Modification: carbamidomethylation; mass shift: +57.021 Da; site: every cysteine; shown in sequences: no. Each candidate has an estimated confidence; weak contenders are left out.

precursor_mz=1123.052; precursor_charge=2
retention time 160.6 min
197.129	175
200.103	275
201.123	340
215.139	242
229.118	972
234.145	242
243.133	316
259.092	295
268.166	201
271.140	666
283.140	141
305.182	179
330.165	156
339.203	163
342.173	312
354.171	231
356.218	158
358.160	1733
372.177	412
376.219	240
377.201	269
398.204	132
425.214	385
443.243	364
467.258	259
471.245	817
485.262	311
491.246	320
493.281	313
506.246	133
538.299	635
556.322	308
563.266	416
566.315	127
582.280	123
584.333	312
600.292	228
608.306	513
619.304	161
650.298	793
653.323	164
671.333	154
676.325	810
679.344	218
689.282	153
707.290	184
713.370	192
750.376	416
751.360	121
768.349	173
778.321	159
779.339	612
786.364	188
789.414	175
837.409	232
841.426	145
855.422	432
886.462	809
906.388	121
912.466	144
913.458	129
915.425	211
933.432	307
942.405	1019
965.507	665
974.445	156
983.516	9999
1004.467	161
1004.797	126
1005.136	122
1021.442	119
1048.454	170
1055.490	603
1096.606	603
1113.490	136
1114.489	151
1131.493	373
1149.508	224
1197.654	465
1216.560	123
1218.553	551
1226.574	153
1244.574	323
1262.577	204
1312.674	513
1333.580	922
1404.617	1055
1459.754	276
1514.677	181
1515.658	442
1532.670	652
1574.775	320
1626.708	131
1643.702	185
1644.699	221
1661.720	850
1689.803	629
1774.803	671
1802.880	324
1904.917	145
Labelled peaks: y(2) +SK (234.15); y(3) +A (305.18); y(4) +A (376.22); y(5) +D (491.25); y(6) +Q (619.30); y(7) +G (676.33); y(8) +L (789.41); y(9) +P (886.46); y(10) +P (983.52); y(11) +L (1096.61); y(12) +T (1197.65); y(13) +D (1312.67); y(14) +F (1459.75); y(15) +D (1574.78); y(16) +D (1689.80); y(17) +L (1802.88); b(3) +AAQ (271.14); b(7) (671.33); b(8) +D (786.36); b(9) +F (933.43); b(10) +D (1048.45); b(11) +T (1149.51); y(10)-H2O (965.51); b(5)-H2O (425.21); b(6)-H2O (538.30); b(7)-H2O (653.32); b(8)-H2O (768.35); b(9)-H2O (915.43); b(11)-H2O (1131.49); b(12)-H2O (1244.57); int. TL-H2O (197.13); int. AQ (200.10); int. TL (215.14); int. PLG (268.17); int. TLD (330.17); int. PPLGQ (493.28); int. PPLGQD (608.31)
Plausible peptides:
#1 AAQATLDDFDTLPPLGQDAASK 99%
Modifications: none
Theoretical neutral mass: 2244.0910 Da
Matched intensity: 51%
Backbone bonds with an ion: 17 of 21
From protein: Talin-1 (TLN1, Q9Y490)
Position in protein: 508-529
Organism: Homo sapiens
Measured neutral mass: 2244.089 Da
Probable co-eluting peptide: VEEILEQADYLYESGETEK (2+, m/z 1123.02): b(2) (229.12); b(3) (358.16); y(3) (377.20); b(4) (471.25); y(4) (506.25); y(5) (563.27); b(5) (584.33); y(6) (650.30); b(6) (713.37); y(7) (779.34); b(7) (841.43); b(8) (912.47); y(8) (942.41); y(9) (1055.49); y(10) (1218.55); y(11) (1333.58); y(12) (1404.62); y(13) (1532.67); y(14) (1661.72); y(15) (1774.80)

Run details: Species: Homo sapiens. Precursors were fragmented using HCD.